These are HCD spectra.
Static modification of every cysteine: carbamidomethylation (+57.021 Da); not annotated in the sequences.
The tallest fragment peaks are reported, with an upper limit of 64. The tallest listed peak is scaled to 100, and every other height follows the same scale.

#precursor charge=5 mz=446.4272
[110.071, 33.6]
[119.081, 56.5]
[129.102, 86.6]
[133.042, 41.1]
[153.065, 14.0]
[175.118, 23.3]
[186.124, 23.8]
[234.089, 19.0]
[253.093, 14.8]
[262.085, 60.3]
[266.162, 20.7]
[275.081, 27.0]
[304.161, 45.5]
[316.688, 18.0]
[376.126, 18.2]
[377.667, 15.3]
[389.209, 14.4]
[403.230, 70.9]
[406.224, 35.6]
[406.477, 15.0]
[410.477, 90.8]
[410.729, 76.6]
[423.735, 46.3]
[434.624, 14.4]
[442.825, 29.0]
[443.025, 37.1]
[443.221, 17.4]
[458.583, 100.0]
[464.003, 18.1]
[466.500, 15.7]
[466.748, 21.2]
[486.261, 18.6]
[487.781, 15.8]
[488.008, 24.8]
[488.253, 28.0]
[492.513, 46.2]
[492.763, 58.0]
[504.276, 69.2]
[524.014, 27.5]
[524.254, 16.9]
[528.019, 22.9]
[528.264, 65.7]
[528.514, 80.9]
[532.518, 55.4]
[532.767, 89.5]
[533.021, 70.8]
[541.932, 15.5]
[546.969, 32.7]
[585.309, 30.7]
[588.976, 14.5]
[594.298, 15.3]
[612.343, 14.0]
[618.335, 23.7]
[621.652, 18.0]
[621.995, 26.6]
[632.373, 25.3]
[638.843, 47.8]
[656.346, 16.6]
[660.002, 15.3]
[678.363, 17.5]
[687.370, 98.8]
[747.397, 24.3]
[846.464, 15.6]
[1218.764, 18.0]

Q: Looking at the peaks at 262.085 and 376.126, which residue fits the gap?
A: For a gap of 114.041, the match is asparagine (N), with residue mass 114.043.

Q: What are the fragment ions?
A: y1 = 175.118, y2 = 304.161, y3 = 403.230, y4 = 504.276, y5 = 632.373, y5^2 = 316.688, y6 = 747.397, y7 = 846.464, y7^2 = 423.735, y8^2 = 487.781, y11^2 = 638.843, y12^2 = 687.370, y12^3 = 458.583, y14^3 = 546.969, y15^3 = 585.309, y16^3 = 618.335, y17^3 = 656.346, b2 = 262.085, b3 = 376.126, y4-18 = 486.261, y12-18^2 = 678.363, a2 = 234.089, parent-18^5 = 442.825, parent-17^5 = 443.025, DH internal = 253.093, HK internal = 266.162, CN internal = 275.081, Imm-H = 110.071, Imm-C(cam) = 133.042, parent-17^5 13C = 443.221

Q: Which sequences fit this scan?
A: TCNVDHKPSNTKVDKTVER
Probability correct: 99%
Alternatives: none

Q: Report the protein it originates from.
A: Immunoglobulin heavy constant gamma 2 (IGHG2, P01859), residues 82 to 100.

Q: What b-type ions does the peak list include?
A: b2 and b3.